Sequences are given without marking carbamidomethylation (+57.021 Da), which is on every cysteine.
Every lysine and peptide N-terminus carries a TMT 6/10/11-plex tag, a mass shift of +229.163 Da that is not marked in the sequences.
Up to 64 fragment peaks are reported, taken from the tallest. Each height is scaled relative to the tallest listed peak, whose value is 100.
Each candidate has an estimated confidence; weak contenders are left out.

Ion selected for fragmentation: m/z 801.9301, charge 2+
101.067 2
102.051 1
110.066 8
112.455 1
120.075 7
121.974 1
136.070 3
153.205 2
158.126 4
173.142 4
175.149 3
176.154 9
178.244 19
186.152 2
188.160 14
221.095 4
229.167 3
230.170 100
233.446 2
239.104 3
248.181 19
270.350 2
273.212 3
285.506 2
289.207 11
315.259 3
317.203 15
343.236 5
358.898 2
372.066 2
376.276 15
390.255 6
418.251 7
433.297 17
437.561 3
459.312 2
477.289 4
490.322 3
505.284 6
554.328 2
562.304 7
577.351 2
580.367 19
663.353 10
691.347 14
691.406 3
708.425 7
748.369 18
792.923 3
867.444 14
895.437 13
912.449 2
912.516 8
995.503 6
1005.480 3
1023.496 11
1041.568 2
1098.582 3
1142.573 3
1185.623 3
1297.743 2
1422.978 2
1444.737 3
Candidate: STSGEGFQFGK (confidence 99%)
Modified residues: only the fixed ones
Molecular formula: C66[13C]8H113N15[15N]2O22
Calculated monoisotopic mass: 1601.8455 Da
Intensity explained: 67%
Bond coverage: 10 of 10
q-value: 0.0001
Observed mass: 1601.846 Da
Residues the ladder does not order: none
What each peak is:
101.067 2 ?
102.051 1 ?
110.066 8 ?
112.455 1 ?
120.075 7 ?
121.974 1 ?
136.070 3 ?
153.205 2 ?
158.126 4 ?
173.142 4 ?
175.149 3 ?
176.154 9 ?
178.244 19 ?
186.152 2 ?
188.160 14 ?
221.095 4 ?
229.167 3 ?
230.170 100 cleaved tag
233.446 2 ?
239.104 3 ?
248.181 19 ?
270.350 2 ?
273.212 3 ?
285.506 2 ?
289.207 11 a1
315.259 3 ?
317.203 15 b1
343.236 5 ?
358.898 2 ?
372.066 2 ?
376.276 15 y1
390.255 6 a2
418.251 7 b2
433.297 17 y2
437.561 3 ?
459.312 2 ?
477.289 4 a3
490.322 3 ?
505.284 6 b3
554.328 2 ?
562.304 7 b4
577.351 2 ?
580.367 19 y3
663.353 10 a5
691.347 14 b5
691.406 3 y4-NH3
708.425 7 y4
748.369 18 b6
792.923 3 p-H2O++
867.444 14 a7
895.437 13 b7
912.449 2 ?
912.516 8 y6
995.503 6 a8
1005.480 3 b8-H2O
1023.496 11 b8
1041.568 2 y7
1098.582 3 y8
1142.573 3 ?
1185.623 3 ?
1297.743 2 ?
1422.978 2 ?
1444.737 3 ?

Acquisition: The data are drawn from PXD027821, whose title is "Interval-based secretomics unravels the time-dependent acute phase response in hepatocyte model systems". Organism of origin: Homo sapiens. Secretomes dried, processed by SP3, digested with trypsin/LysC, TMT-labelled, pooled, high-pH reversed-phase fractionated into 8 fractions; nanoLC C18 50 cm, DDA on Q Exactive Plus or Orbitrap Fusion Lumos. Sample details: material: secretome (cell culture supernatant). The peptides come from proteins digested with trypsin.